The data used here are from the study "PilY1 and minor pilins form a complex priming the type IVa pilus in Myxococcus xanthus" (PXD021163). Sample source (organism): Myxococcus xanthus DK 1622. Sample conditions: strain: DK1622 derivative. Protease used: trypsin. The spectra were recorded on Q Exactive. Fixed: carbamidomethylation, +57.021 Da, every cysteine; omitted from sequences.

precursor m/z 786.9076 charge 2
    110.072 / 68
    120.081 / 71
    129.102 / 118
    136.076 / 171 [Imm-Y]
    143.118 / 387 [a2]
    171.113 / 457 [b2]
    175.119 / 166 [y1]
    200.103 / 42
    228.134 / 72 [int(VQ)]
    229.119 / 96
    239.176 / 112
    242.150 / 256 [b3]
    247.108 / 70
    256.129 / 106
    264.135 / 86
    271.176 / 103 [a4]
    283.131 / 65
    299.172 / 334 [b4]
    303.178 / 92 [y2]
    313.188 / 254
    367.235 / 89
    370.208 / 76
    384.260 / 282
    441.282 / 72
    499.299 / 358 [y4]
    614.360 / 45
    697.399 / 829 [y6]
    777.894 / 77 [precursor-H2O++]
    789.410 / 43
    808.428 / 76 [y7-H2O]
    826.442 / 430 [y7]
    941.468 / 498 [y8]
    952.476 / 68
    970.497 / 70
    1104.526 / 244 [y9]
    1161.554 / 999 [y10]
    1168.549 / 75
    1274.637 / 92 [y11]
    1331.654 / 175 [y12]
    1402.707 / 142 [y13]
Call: AVAGLGYDEPTPVQR
ID confidence: 99%
Monoisotopic mass: 1571.7944 Da; Mass error: +4.0 ppm; Intensity explained: 76%; Species: Myxococcus xanthus; Measured neutral mass: 1571.801 Da; Residues whose order the peaks leave open: A1-V2, P10-T11, P12-V13